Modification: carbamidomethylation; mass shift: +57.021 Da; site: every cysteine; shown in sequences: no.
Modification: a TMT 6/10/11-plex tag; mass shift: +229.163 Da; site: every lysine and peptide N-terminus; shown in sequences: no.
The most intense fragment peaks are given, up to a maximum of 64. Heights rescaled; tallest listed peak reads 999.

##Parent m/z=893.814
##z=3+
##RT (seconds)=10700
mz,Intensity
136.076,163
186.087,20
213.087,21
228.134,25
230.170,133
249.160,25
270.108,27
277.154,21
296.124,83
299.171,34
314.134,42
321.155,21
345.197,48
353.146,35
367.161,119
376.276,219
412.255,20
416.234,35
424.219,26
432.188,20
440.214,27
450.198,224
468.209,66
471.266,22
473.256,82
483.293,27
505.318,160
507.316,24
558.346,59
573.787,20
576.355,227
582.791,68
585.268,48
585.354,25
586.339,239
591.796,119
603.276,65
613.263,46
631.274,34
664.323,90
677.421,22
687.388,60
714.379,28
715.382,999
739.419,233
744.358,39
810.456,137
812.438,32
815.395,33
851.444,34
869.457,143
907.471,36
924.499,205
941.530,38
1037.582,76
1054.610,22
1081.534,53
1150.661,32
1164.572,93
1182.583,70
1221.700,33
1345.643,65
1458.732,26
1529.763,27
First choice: DAGIEPGPDTYLALLNAYAEK
Posterior probability: 99%
Molecular formula: C116[13C]8H193N25[15N]2O38 | Bond coverage: 19 of 20 | Protein: Leucine-rich PPR motif-containing protein, mitochondrial (LRPPRC, P42704) | Protein positions: 260-280
Peak assignments: 715.382 is b5; 586.339 is b4; 739.419 is y4; 576.355 is y3; 376.276 is y1; 924.499 is y6; 136.076 is imm Y; 505.318 is y2; 869.457 is b7; 810.456 is y5; 230.170 is cleaved tag; 367.161 is int. PGPD; 1164.572 is b10-H2O; 296.124 is int. PDT-H2O; 473.256 is b3; 1037.582 is y7; 1182.583 is b10; 468.209 is int. PGPDT; 1345.643 is b11; 687.388 is a5; 558.346 is y3-H2O; 1081.534 is b9; 345.197 is b1; 314.134 is int. PDT; 907.471 is y6-NH3; 416.234 is b2; 631.274 is int. PGPDTY; 299.171 is int. LNA; 851.444 is b7-H2O; 1221.700 is y9; 812.438 is b6; 1150.661 is y8; 1529.763 is b13; 270.108 is int. GPD; 1458.732 is b12; 249.160 is int. YL-CO; 228.134 is int. LN; 213.087 is int. PD; 277.154 is int. YL; 412.255 is int. ALLN; 186.087 is int. NA

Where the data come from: Source species: Homo sapiens. Sample conditions: material: lung tissue; clinical group: never-smoker lung adenocarcinoma without EGFR or ALK alteration; extract: tryptic peptides, high-pH reversed-phase fraction, global proteome; fraction: 16. Enzyme used for proteolysis: trypsin. Fragmentation was carried out by HCD, with Q Exactive as the instrument.